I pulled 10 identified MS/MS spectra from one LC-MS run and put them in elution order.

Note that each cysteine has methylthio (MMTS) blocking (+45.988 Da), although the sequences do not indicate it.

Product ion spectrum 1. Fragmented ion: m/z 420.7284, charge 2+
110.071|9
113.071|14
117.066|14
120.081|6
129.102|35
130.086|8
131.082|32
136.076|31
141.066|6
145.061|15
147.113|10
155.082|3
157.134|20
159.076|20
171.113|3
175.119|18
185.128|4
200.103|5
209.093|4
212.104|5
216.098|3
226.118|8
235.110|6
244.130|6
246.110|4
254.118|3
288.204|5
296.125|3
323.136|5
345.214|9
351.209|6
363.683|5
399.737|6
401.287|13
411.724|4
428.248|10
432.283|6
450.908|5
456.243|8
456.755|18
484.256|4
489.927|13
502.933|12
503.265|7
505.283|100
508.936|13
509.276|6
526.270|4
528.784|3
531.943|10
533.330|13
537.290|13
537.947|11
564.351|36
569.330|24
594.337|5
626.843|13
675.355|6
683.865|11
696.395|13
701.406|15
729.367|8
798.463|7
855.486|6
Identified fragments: y1-H2O+ (129.102), imm(Y) (136.076), b2+ (145.061), a2+ (117.066), y6+ (696.395), y5+ (533.330), y1+ (147.113), y1-NH3+ (130.086), y4+ (432.283), precursor-H2O++ (411.724)
Plausible peptides:
1. GSYTTALK - near certain, 98%
Theoretical neutral mass: 839.4389 Da
Cleavages seen: 4 of 7
Precursor neutral mass: 839.442 Da
Order not fixed by the main ion series: G1-S2, T5-L7

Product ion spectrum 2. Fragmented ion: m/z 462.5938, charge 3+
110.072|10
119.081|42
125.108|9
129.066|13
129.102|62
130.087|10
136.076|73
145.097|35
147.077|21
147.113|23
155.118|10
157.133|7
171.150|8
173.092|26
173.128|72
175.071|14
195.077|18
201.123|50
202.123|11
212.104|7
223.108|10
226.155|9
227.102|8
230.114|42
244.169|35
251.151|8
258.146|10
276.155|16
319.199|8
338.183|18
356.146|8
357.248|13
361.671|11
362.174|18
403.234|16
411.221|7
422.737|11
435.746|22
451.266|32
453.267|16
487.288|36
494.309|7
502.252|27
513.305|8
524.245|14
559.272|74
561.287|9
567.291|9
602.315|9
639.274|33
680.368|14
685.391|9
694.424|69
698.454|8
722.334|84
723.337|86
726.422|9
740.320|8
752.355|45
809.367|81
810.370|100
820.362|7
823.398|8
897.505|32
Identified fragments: y1-H2O+ (129.102), y2-NH3+ (201.123), y5+ (487.288), y9+ (897.505), y1+ (147.113), a2+ (147.077), b2+ (175.071), y1-NH3+ (130.087), y6+ (602.315), b7+ (685.391), y10++ (513.305), y3+ (319.199)
Plausible peptides:
1. SSSVKPVVDPATAK - very likely, 90%
Theoretical neutral mass: 1384.7562 Da
Cleavages seen: 8 of 13
Protein's organism: Rattus norvegicus
Precursor neutral mass: 1384.760 Da
Order not fixed by the main ion series: S3-V4, P6-V7, P10-A11, T12-A13
Likely also present: TAIDEGYR/2 at m/z 462.73, with b2+ (173.092), y2+ (338.183), y4+ (524.245), y5+ (639.274), y6+ (752.355), y7+ (823.398)

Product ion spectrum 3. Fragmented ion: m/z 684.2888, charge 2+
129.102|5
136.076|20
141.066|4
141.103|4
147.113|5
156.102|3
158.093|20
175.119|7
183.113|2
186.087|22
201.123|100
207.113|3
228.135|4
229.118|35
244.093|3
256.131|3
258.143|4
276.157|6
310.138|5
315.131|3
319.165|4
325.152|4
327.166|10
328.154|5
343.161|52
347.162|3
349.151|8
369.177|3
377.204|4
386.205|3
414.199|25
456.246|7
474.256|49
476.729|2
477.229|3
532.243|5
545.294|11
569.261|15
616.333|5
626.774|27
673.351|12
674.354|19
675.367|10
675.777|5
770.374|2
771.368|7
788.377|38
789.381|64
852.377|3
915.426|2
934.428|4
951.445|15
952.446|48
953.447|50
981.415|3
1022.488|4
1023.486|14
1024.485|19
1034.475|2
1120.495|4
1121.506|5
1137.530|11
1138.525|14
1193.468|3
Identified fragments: y10++ (626.774), y1-NH3+ (158.093), y9++ (569.261), y9+ iso1 (1138.525), y9+ (1137.530), b6-H2O++ (349.151), y1+ (175.119), precursor-NH3++ (675.777), y9-NH3+ iso1 (1121.506), y9-NH3+ (1120.495), b10+ (1193.468), y8+ (981.415), y7+ (852.377), b8+ (915.426)
Plausible peptides:
1. DDREAQSICER - very likely, 90%
Theoretical neutral mass: 1366.5605 Da
Cleavages seen: 6 of 10
Precursor neutral mass: 1366.563 Da
Order not fixed by the main ion series: A5-I8, C9-E10

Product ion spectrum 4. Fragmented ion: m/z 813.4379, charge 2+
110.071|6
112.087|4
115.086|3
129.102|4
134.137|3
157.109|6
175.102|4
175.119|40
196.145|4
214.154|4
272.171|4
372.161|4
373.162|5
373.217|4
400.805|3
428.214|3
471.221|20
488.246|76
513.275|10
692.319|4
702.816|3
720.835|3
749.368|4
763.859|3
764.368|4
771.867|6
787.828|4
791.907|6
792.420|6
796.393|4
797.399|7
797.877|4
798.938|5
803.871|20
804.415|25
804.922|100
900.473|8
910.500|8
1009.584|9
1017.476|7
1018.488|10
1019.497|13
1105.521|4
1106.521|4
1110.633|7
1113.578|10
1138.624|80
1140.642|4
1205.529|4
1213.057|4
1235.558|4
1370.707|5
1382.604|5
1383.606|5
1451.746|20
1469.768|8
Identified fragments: precursor-NH3++ (804.922), b11+ (1138.624), y4+ (488.246), y1+ (175.119), precursor-H2O++ (804.415), b14+ (1451.746), y4-NH3+ (471.221), y10+ (1113.578), b5+ (513.275), b10+ (1009.584), b9+ (910.500), y14+ (1469.768), y8+ (900.473), a11+ (1110.633), y1-H2O+ (157.109), y13+ (1370.707), imm(R-NH3) (112.087)
Plausible peptides:
1. RVGAENVAIVEPSER - near certain, 99%
Theoretical neutral mass: 1624.8533 Da
Cleavages seen: 8 of 14
Precursor neutral mass: 1624.861 Da
Order not fixed by the main ion series: G3-E5, N6-V7, A8-I9, P12-E14

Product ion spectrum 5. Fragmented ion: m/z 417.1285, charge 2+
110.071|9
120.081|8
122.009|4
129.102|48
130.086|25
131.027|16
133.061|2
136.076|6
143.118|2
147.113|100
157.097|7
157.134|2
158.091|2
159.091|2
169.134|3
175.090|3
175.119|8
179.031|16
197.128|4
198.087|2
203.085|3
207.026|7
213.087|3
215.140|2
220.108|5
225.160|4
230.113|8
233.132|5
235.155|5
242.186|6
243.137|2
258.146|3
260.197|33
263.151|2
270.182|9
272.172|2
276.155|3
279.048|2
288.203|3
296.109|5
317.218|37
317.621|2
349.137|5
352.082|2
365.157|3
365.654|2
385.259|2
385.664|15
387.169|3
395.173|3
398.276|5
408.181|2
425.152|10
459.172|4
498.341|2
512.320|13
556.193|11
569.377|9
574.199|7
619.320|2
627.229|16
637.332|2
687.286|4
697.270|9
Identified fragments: y1+ (147.113), y1-H2O+ (129.102), y1-NH3+ (130.086), a2+ (179.031), y5+ (627.229), y4+ (556.193), y3+ (425.152), b2+ (207.026), y2-H2O+ (258.146), y2+ (276.155), internal CAM (352.082)
Plausible peptides:
1. GCAMCEK - near certain, 98%
Theoretical neutral mass: 832.2410 Da
Cleavages seen: 5 of 6
Protein's organism: Rattus norvegicus
Precursor neutral mass: 832.242 Da
Order not fixed by the main ion series: G1-C2

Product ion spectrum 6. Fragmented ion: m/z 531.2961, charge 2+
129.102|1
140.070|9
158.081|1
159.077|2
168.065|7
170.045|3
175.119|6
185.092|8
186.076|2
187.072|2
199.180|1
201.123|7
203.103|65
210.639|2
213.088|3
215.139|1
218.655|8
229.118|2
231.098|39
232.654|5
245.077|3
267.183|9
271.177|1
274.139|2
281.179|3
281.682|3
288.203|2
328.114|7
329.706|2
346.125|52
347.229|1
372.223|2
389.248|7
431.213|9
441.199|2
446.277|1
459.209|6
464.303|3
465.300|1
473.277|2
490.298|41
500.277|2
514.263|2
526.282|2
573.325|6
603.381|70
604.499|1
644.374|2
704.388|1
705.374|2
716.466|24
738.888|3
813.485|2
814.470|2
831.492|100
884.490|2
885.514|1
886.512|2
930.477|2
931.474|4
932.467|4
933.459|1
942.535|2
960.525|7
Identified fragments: y7+ (831.492), y5+ (603.381), a2+ (203.103), b3+ (346.125), y4+ (490.298), b2+ (231.098), y6+ (716.466), a4+ (431.213), y3+ (389.248), b3-H2O+ (328.114), internal DI-CO (201.123), y1+ (175.119), b4+ (459.209), internal ED (245.077), b2-H2O+ (213.088), internal DI (229.118), y7-H2O+ (813.485), b4-H2O+ (441.199), y2+ (288.203), y3-NH3+ (372.223), y7-NH3+ (814.470), y2-NH3+ (271.177), internal IT (215.139)
Plausible peptides:
1. TEDIITTIR - near certain, 99%
Theoretical neutral mass: 1060.5764 Da
Cleavages seen: 7 of 8
Protein's organism: Rattus norvegicus
Precursor neutral mass: 1060.578 Da
Order not fixed by the main ion series: T1-E2

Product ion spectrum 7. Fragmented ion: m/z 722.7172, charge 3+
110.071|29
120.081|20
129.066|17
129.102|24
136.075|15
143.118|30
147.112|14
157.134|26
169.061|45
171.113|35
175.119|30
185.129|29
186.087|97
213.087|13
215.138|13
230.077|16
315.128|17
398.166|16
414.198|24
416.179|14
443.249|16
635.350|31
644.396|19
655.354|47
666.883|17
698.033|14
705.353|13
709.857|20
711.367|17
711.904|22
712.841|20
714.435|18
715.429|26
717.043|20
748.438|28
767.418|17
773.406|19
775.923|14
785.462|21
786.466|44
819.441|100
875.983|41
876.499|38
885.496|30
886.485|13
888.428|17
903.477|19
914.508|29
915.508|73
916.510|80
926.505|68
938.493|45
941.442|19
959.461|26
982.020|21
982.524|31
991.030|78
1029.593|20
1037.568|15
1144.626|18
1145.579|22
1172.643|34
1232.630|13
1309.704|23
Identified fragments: y14++ (819.441), b2+ (186.087), y17++ (991.030), y16++ (926.505), y11++ (655.354), b2-NH3+ (169.061), y15++ (875.983), y10+ (1172.643), y5+ (635.350), y17-NH3++ (982.524), y1+ (175.119), y7+ (885.496), imm(H) (110.071), y6+ (748.438), y11+ (1309.704), y12++ (711.904), y17-H2O++ (982.020), imm(F) (120.081), b13++ (709.857), precursor-NH3+++ (717.043), y13-NH3++ (767.418), b3+ (315.128), y7++ (443.249), b4-H2O+ (398.166), b4+ (416.179), y13++ (775.923), internal TI (215.138)
Plausible peptides:
1. GQETISQLHSTVHLIEFAR - near certain, 99%
Theoretical neutral mass: 2165.1229 Da
Cleavages seen: 12 of 18
Protein's organism: Rattus norvegicus
Precursor neutral mass: 2165.130 Da
Order not fixed by the main ion series: G1-Q2, S10-V12, I15-A18

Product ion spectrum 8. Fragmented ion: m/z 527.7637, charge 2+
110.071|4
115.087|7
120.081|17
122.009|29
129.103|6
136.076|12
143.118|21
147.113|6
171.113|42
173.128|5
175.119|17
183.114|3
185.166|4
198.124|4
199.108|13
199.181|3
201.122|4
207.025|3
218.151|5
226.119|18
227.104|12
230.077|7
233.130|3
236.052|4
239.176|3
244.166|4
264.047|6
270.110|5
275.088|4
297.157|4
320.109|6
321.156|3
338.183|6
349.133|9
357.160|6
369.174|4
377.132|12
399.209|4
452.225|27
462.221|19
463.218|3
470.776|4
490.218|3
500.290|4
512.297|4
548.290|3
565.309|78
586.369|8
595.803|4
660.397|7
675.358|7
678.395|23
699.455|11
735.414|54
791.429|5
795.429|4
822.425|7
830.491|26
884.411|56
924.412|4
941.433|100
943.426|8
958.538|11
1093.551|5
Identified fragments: y8+ (941.433), y4+ (565.309), y7+ (884.411), y6+ (735.414), b2+ (171.113), y3+ (452.225), y5+ (678.395), a2+ (143.118), a5+ (462.221), y1+ (175.119), b4+ (377.132), imm(Y) (136.076), a4+ (349.133), b3+ (320.109), y2+ (338.183), internal GCG (264.047), y8-NH3+ (924.412), internal GC (207.025), y2-NH3+ (321.156), b5+ (490.218)
Plausible peptides:
1. LGCGILNYR - near certain, 99%
Theoretical neutral mass: 1053.5100 Da
Cleavages seen: 8 of 8
Protein's organism: Rattus norvegicus
Precursor neutral mass: 1053.513 Da
Order not fixed by the main ion series: none

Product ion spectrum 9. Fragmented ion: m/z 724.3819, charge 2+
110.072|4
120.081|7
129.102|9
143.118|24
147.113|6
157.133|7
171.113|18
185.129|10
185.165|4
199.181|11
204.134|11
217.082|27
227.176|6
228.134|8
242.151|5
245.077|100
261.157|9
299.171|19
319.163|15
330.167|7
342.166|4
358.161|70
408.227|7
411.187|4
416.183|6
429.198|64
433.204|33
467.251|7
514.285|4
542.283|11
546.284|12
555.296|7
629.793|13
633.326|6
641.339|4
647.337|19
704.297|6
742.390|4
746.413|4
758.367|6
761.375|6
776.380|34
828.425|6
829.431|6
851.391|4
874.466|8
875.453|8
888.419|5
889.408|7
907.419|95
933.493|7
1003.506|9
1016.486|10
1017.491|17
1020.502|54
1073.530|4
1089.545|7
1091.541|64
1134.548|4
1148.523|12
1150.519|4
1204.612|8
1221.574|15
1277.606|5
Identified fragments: y10+ (1221.574), a2+ (199.181), y8+ (1003.506), y7+ (874.466), y5+ (633.326), b2+ (227.176), y6+ (761.375), b9+ (1073.530), y9+ (1134.548)
Plausible peptides:
1. LLSMELQEELSR - very likely, 90%
Theoretical neutral mass: 1446.7388 Da
Cleavages seen: 7 of 11
Protein's organism: Rattus norvegicus
Precursor neutral mass: 1446.749 Da
Order not fixed by the main ion series: L10-R12

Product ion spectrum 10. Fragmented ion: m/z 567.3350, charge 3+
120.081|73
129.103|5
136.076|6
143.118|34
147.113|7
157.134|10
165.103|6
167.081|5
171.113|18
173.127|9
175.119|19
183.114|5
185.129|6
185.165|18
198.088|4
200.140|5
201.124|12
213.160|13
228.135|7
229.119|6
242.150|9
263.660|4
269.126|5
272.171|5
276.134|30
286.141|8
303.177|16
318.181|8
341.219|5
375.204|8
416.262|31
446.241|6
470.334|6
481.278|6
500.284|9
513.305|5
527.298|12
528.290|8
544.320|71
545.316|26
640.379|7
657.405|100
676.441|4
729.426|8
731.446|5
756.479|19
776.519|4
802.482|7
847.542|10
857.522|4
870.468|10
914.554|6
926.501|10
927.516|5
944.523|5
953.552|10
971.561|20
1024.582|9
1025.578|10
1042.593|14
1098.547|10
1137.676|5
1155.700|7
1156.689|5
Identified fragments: y5+ (657.405), imm(F) (120.081), y4+ (544.320), a2+ (143.118), y3+ (416.262), internal FQ (276.134), b5+ (545.316), y9+ (971.561), y6+ (756.479), y1+ (175.119), b2+ (171.113), internal VL-CO (185.165), y2+ (303.177), y10+ (1042.593), internal VL (213.160), b5-H2O+ (527.298), internal TV (201.124), b10-H2O+ (926.501), y9-H2O+ (953.552), internal LA-CO (157.134), b11-H2O+ (1025.578), internal LQ (242.150), internal TV-CO (173.127), y10-H2O+ (1024.582), b7+ (729.426), b3+ (318.181), internal FQV (375.204), b5-NH3+ (528.290), b6-H2O+ (640.379), internal QV (228.135), y11+ (1155.700), y8+ (914.554), b4+ (446.241), internal LA (185.129), b10+ (944.523), internal QV-CO (200.140), internal QVL (341.219), internal TV-H2O (183.114), b12+ (1156.689), y11-H2O+ (1137.676), y7+ (857.522)
Plausible peptides:
1. GLFQVLAGGTVLQLQR - near certain, 99%
Theoretical neutral mass: 1698.9781 Da
Cleavages seen: 14 of 15
Protein's organism: Rattus norvegicus
Precursor neutral mass: 1698.983 Da
Order not fixed by the main ion series: G1-L2

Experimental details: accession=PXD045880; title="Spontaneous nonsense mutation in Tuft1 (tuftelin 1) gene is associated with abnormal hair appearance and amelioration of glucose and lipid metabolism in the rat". Taxon: Rattus norvegicus. Sample details: strain: BXH6 recombinant inbred; material: liver; genotype: wild type. Protease: trypsin. Acquisition details: instrument Orbitrap Exploris 480, fragmentation HCD.